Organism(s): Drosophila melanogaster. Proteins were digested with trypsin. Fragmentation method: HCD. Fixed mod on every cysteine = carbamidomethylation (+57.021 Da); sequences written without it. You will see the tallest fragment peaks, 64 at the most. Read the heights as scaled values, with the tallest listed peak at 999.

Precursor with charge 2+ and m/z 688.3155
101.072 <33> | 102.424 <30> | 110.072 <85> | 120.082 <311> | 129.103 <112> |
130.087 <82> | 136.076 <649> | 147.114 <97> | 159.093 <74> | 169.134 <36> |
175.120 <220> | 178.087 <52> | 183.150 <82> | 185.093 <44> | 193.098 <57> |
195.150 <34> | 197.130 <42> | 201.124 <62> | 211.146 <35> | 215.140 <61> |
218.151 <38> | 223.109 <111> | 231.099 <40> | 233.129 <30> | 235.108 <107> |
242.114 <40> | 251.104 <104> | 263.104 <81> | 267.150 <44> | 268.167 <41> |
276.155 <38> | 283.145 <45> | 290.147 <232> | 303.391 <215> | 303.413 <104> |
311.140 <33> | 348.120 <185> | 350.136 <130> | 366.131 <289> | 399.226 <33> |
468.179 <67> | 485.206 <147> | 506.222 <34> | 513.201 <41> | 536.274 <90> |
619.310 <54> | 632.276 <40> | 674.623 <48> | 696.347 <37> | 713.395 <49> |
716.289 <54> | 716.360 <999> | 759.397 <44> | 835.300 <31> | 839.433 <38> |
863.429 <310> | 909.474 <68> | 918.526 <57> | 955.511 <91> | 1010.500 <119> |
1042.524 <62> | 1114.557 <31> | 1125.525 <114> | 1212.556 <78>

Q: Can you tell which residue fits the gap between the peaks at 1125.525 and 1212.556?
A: The separation is 87.031, consistent with serine (S) at residue mass 87.032.

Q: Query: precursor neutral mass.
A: 1374.616 Da, i.e. (m/z − 1.00728) × 2.

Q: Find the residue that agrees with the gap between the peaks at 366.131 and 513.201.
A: The gap amounts to 147.070; the matching residue is phenylalanine (F) at residue mass 147.068.

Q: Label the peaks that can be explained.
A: y1+ = 175.120, y2+ = 290.147, y4+ = 506.222, y5+ = 619.310, y6+ = 716.360, y7+ = 863.429, y8+ = 1010.500, y9+ = 1125.525, y10+ = 1212.556, b2+ = 251.104, b3+ = 366.131, b4+ = 513.201, b3-H2O+ = 348.120, a2+ = 223.109, a4+ = 485.206, internal PI-CO = 183.150, internal IT-H2O = 197.130, internal PI = 211.146, internal IT = 215.140, internal DF-CO = 235.108, internal DF = 263.104, internal SDF = 350.136, Imm-F = 120.082, Imm-Y = 136.076

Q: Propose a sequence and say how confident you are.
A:
1) YSDFFPITDDR (0.99)

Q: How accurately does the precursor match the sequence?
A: From the calculated m/z, 688.3119, an error of +5.3 ppm follows.

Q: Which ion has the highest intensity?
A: Ion: y6+. m/z: 716.360. Corresponds to the last 6 residues (PITDDR), charge 1+.